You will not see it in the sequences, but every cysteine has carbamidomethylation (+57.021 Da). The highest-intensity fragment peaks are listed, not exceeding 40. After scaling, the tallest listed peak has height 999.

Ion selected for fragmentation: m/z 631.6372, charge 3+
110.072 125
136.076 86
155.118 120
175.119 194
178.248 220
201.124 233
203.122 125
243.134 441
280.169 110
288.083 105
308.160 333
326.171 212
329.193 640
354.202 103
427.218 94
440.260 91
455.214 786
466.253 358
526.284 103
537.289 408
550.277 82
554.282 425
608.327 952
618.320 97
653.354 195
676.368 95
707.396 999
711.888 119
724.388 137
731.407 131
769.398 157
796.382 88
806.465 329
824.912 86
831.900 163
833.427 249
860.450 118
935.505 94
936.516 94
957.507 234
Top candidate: VMAGYYNHPEETAAALR
How sure: highly likely, 90%
Other candidates: nothing close
Formula: C83H125N23O26S
Theoretical neutral mass: 1891.8887 Da
Precursor mass error: +0.6 ppm
Explained intensity: 13%
Bond coverage: 6 of 16
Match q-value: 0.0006
Specificity: one end was not made by the enzyme
Annotation: immonium H = 110.072 | immonium Y = 136.076 | y1 = 175.119 | a2 = 203.122 | y7 = 731.407 | y14^2 = 796.382 | y15^2 = 831.900 | y8 = 860.450 | y9 = 957.507

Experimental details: The biological source of the sample is Moorella thermoacetica ATCC 39073. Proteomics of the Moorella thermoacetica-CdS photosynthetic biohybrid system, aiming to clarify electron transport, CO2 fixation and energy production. Experimental condition: strain: ATCC 39073. Protease used: trypsin. The peptide ions were fragmented by HCD; the mass spectrometer was Orbitrap Fusion Lumos.